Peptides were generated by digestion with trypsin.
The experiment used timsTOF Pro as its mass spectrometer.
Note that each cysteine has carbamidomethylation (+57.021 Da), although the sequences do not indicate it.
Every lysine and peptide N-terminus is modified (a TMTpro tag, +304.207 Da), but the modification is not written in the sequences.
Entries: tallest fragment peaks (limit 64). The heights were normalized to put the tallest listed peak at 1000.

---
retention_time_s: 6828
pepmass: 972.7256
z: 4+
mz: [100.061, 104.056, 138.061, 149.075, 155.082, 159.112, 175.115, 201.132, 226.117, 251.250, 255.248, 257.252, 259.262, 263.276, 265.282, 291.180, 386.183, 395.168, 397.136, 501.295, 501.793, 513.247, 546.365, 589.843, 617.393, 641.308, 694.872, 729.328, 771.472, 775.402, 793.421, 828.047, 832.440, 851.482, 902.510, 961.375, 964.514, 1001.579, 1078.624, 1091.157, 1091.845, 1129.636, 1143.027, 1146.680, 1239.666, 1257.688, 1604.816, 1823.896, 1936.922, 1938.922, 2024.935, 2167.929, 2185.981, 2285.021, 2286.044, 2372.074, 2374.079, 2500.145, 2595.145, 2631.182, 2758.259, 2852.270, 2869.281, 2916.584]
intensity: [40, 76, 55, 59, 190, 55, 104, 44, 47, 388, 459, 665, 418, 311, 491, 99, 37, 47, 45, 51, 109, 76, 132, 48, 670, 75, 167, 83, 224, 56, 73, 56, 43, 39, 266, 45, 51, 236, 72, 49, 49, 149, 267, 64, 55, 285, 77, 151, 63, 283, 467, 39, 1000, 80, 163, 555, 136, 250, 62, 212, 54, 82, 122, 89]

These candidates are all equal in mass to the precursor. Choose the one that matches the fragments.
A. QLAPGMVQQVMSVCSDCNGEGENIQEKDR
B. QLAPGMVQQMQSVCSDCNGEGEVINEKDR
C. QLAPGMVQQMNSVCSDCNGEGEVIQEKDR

B fits best. Number of matched b and y ions: 10 for A, 21 for B and 11 for C.

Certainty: almost certain, 99%
Marked peaks: 851.482 y4; 1078.624 y6; 775.402 y11²⁺; 832.440 y12²⁺; 1823.896 y13; 1938.922 y14; 2185.981 y16; 729.328 y16³⁺; 2285.021 y17; 1143.027 y17²⁺; 2372.074 y18; 2500.145 y19; 2631.182 y20; 1091.157 y26³⁺; 546.365 b2; 617.393 b3; 771.472 b5; 902.510 b6; 1001.579 b7; 1129.636 b8; 1257.688 b9; 2167.929 y16-H2O; 2869.281 y22-H2O; 1239.666 b9-H2O; 155.082 int. PG; 226.117 int. APG; 513.247 int. PGMVQ; 641.308 int. PGMVQQ